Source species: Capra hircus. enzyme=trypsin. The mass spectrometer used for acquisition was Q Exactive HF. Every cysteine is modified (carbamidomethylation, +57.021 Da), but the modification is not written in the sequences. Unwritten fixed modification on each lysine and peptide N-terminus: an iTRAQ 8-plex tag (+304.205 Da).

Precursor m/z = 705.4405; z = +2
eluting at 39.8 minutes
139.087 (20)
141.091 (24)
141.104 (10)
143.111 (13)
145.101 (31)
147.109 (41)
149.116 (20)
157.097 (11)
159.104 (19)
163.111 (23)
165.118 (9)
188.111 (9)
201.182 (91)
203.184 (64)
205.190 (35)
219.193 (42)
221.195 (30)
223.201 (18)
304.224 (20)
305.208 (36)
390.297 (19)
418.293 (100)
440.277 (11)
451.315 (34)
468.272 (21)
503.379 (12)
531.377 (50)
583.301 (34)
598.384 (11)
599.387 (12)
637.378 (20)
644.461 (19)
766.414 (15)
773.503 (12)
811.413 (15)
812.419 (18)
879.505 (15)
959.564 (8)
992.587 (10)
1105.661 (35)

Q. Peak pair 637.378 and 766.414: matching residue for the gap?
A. Taking the difference yields 129.036, in agreement with glutamate (E), residue mass 129.043.

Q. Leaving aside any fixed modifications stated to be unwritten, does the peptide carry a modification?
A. None.

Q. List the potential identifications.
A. LLLEGEK
Probability correct: 95%
Also possible: none in contention

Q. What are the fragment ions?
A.
451.315  y1
637.378  y3
766.414  y4
879.505  y5
992.587  y6
418.293  b1
531.377  b2
644.461  b3
773.503  b4
959.564  b6
390.297  a1
503.379  a2
305.208  tag ion

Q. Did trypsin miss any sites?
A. Missed sites: 0.

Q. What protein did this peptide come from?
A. Nesprin-2 (SYNE2, A0A452F2C5), residues 2159 to 2165 (not unique: other genes encoding it, 1).

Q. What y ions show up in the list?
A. y1, y3, y4, y5 and y6.

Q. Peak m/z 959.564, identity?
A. The peak at m/z 959.564 is b6: the first 6 residues (LLLEGE), charge 1+.